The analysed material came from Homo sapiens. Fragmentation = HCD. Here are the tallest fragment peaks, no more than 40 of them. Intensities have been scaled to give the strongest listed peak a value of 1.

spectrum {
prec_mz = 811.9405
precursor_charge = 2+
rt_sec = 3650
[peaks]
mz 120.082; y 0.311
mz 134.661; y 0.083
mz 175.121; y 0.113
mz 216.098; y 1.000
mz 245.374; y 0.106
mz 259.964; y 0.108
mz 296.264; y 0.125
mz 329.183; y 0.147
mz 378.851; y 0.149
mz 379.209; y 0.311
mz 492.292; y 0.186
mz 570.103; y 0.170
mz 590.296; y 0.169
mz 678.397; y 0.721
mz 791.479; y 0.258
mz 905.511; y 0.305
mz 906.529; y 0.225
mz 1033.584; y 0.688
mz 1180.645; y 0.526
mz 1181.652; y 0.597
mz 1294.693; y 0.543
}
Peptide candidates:
1. TNLNFQNLSVIGFR (99%)
Mods: none | Formula: C73H115N21O21 | Measured neutral mass: 1621.866 Da
Assigned peaks: 120.082 (imm F), 175.121 (y1), 216.098 (b2), 329.183 (b3), 379.209 (y3), 492.292 (y4), 590.296 (b5), 678.397 (y6), 791.479 (y7), 905.511 (y8), 1033.584 (y9), 1180.645 (y10), 1181.652 (y10 isotope), 1294.693 (y11)